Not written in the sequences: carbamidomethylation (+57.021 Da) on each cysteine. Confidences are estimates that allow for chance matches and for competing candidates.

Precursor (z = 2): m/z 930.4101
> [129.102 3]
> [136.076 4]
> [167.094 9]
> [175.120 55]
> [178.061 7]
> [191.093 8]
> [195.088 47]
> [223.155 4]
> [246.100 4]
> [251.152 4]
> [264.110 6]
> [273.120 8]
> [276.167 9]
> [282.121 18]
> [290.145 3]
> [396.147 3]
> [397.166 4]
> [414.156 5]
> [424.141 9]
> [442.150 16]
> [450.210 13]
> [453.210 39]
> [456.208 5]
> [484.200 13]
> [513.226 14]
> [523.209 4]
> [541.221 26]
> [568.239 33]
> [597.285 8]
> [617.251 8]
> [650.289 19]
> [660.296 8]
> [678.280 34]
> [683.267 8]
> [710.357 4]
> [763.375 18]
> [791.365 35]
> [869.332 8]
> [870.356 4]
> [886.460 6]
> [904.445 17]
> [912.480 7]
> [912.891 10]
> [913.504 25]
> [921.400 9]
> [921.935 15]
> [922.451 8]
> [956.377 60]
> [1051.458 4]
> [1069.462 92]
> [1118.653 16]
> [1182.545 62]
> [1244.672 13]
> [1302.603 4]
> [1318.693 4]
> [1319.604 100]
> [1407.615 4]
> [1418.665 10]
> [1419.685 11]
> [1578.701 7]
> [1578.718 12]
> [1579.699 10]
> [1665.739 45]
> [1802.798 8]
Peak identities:
136.076  Imm-Y
167.094  a2
175.120  y1
195.088  b2
223.155  int(HI-CO)
251.152  int(HI)
264.110  b3-H2O
273.120  y2-NH3
282.121  b3
290.145  y2
397.166  int(CVH)
414.156  a4
424.141  b4-H2O
442.150  b4
453.210  y3
484.200  int(HSCV)
513.226  a5
523.209  b5-H2O
541.221  b5
568.239  y4
650.289  a6
678.280  b6
683.267  y5
763.375  a7
791.365  b7
904.445  b8
921.400  precursor-H2O 2+
956.377  y7
1051.458  y8-H2O
1069.462  y8
1182.545  y9
1319.604  y10
1407.615  b12
1418.665  y11
1578.701  y12
1579.699  y12 isotope
1665.739  y13
1802.798  y14
Candidate peptides:
#1 GHSCVHIISWDDYDR (99%)
Error: -0.0 ppm
Explained intensity: 79%
Backbone bonds with an ion: 13 of 14
From protein: Lysine--tRNA ligase (lysS, A0ABY3Z3N2)
Neutral mass: 1858.806 Da
Residues the ladder does not order: S9-W10

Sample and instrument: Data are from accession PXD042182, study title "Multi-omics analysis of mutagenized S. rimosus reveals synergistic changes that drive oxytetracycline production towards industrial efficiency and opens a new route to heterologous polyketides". Origin (species): Streptomyces rimosus subsp. rimosus. Experimental condition: material: cells. Protease for the digest: trypsin. MS used: Q Exactive HF. The software merged each recognised isotope cluster into one peak at charge 1.